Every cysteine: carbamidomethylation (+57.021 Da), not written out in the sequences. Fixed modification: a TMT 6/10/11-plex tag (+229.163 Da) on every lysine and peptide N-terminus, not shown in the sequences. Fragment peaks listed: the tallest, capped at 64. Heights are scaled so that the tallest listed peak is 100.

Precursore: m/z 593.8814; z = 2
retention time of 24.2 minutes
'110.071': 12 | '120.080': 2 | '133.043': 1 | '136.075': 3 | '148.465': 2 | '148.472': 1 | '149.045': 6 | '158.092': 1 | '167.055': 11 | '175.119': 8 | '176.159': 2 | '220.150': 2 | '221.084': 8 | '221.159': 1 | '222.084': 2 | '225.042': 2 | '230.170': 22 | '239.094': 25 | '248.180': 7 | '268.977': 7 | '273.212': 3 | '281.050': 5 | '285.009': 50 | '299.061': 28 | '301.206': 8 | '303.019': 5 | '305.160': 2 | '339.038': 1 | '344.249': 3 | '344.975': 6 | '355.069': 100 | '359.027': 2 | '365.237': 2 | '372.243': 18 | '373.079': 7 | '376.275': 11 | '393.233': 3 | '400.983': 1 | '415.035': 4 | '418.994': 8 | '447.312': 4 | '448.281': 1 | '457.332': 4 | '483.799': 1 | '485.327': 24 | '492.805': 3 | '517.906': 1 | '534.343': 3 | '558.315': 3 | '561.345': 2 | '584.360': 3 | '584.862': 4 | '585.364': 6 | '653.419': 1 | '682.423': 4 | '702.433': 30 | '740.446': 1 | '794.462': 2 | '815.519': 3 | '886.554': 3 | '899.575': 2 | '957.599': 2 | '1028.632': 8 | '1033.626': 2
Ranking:
  AALPASAK - confident, 99%
Modifications: only the fixed ones | Formula: C48[13C]8H97N11[15N]2O14 | Theoretical neutral mass: 1185.7487 Da | Error: -0.4 ppm | Intensity explained: 28% | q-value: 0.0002 | Order not fixed by the main ion series: P4-A5
Explained peaks:
y1+: 376.275
y2+: 447.312
y3+: 534.343
y5+: 702.433
y6+: 815.519
y7+: 886.554
b1+: 301.206
b2+: 372.243
b3+: 485.327
b5+: 653.419
b6+: 740.446
a1+: 273.212
a2+: 344.249
a3+: 457.332
p-NH3++: 585.364
intact tag: 230.170

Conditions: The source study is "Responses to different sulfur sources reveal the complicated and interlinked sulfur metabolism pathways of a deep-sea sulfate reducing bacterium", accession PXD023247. This sample is of Oceanidesulfovibrio marinus origin. The sample: run type: fraction series; strain: CS1; material: cells. Enzymatic digestion was performed using trypsin. Acquisition: HCD on Q Exactive Plus.